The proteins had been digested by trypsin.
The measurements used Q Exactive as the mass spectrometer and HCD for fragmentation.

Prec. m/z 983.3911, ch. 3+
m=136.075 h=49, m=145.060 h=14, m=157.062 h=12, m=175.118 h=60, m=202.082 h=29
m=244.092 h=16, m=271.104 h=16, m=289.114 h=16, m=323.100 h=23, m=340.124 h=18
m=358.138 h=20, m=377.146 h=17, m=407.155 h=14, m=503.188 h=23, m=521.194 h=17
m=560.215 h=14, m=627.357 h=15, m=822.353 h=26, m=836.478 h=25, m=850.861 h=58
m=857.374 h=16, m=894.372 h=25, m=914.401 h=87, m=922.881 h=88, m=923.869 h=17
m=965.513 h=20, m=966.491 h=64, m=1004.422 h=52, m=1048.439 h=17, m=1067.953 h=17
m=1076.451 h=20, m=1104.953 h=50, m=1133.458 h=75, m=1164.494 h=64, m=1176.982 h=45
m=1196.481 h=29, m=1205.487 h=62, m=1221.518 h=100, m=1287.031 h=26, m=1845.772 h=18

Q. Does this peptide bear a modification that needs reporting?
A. No, nothing to report.

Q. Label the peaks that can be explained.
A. y1 = 175.118, y9 = 857.374, y10 = 914.401, y12 = 1164.494, y13 = 1221.518, y19²⁺ = 822.353, y20²⁺ = 850.861, y21²⁺ = 894.372, y22²⁺ = 922.881, y23²⁺ = 1004.422, y25²⁺ = 1076.451, y26²⁺ = 1104.953, y27²⁺ = 1133.458, y28²⁺ = 1176.982, y30²⁺ = 1287.031, b2 = 145.060, b3 = 202.082, b4 = 289.114, b30²⁺ = 1205.487, b4-H2O = 271.104, b5-H2O = 358.138, b6-H2O = 521.194, b30-H2O²⁺ = 1196.481, imm Y = 136.075

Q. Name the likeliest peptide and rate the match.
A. SGGSSYGSGGGSYGSGGGGGGHGSYGSGSSSGGYR
Certainty: near certain

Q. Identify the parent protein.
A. Keratin, type II cytoskeletal 1 (KRT1, P04264, Homo sapiens), residues 554 to 588.

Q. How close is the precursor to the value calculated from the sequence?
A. Theoretical m/z 983.3948; mass error -3.8 ppm.